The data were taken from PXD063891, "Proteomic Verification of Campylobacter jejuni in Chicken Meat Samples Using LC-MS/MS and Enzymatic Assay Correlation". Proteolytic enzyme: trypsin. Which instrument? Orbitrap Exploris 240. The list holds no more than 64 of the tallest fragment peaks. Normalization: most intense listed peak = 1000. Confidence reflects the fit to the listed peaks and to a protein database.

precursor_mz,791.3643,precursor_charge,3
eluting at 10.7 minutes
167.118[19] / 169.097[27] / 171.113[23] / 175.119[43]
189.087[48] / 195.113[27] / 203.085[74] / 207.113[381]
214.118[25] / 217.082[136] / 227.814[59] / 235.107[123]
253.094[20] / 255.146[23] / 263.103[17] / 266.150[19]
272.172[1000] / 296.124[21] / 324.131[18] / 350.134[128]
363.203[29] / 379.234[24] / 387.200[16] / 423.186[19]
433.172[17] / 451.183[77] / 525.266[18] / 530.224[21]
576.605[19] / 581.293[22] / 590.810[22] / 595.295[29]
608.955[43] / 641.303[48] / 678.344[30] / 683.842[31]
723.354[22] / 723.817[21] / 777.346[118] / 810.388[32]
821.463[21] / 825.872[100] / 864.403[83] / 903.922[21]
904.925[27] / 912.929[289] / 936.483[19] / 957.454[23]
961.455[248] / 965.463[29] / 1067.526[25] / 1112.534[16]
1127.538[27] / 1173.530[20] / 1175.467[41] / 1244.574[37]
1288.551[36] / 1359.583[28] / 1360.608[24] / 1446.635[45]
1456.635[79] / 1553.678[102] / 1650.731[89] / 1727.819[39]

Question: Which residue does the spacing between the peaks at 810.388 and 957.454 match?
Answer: The residue matching the gap of 147.066 is phenylalanine (F), residue mass 147.068.

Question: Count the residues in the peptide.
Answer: A total of 22 residues.

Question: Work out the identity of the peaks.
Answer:
* 175.119 = y1
* 272.172 = y2
* 387.200 = y3
* 595.295 = y5
* 723.354 = y6
* 810.388 = y7
* 957.454 = y8
* 1173.530 = y10
* 1244.574 = y11
* 1359.583 = y12
* 1446.635 = y13
* 723.817 = y13(2+)
* 864.403 = y16(2+)
* 912.929 = y17(2+)
* 961.455 = y18(2+)
* 235.107 = b2
* 350.134 = b3
* 451.183 = b4
* 255.146 = y2-NH3
* 903.922 = y17-H2O(2+)
* 433.172 = b4-H2O
* 530.224 = b5-H2O
* 207.113 = a2
* 423.186 = a4
* 167.118 = int(PP-CO)
* 169.097 = int(PA)
* 189.087 = int(DT-CO)
* 195.113 = int(PP)
* 217.082 = int(DT)
* 253.094 = int(HD)
* 263.103 = int(FD)
* 266.150 = int(PPA)
* 324.131 = int(AHD)
* 363.203 = int(PPPA)
* 379.234 = int(PPAL)
* 581.293 = int(PPALSD)

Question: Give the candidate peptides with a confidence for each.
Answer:
1. SFDTPPPALSDASEFSQAHDPR (prob. 0.99)